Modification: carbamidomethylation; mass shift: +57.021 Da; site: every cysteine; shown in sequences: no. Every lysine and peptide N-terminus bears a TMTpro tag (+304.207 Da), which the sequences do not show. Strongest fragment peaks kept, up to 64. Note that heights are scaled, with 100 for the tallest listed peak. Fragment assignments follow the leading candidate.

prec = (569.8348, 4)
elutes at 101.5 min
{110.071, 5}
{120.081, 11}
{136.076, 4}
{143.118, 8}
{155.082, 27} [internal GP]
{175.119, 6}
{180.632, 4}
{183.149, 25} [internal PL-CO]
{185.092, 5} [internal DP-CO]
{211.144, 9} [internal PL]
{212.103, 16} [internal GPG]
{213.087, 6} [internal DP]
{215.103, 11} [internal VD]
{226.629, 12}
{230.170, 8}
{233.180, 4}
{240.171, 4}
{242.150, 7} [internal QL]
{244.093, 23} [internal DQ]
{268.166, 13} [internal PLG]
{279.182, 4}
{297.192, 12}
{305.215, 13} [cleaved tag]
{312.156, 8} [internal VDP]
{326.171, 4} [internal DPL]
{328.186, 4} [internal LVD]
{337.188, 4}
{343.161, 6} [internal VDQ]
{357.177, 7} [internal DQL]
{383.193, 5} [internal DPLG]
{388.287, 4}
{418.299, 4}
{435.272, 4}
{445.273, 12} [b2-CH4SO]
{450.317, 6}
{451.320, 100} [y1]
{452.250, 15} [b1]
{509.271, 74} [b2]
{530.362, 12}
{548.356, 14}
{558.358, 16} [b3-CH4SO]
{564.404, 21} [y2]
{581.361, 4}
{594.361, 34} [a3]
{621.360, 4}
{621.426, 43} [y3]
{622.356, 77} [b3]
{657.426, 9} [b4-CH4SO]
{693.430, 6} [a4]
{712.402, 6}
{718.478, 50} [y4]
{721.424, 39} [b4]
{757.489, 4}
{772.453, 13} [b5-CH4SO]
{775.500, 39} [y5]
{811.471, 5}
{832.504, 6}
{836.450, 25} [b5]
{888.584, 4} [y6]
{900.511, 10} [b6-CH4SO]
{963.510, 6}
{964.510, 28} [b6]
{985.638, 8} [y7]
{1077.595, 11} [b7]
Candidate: M(ox)GLVDQLVDPLGPGIK, probability 99%
Elemental formula: C90[13C]14H176N20[15N]4O29S; Explained intensity: 83%; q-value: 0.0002; Protein match: Trifunctional enzyme subunit alpha, mitochondrial (Hadha, Q64428); Location: 215-230; Protein's organism: Rattus norvegicus; Observed mass: 2275.310 Da

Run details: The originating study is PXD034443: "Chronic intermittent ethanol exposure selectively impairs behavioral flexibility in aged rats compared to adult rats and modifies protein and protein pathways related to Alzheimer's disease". Sample species: Rattus norvegicus. The sample: material: hippocampus; time: young adult (8 weeks old at start); tmt mix: ethanol gavage and water gavage rats; fraction: 7. Peptides were generated by digestion with trypsin. The data come from Q Exactive HF.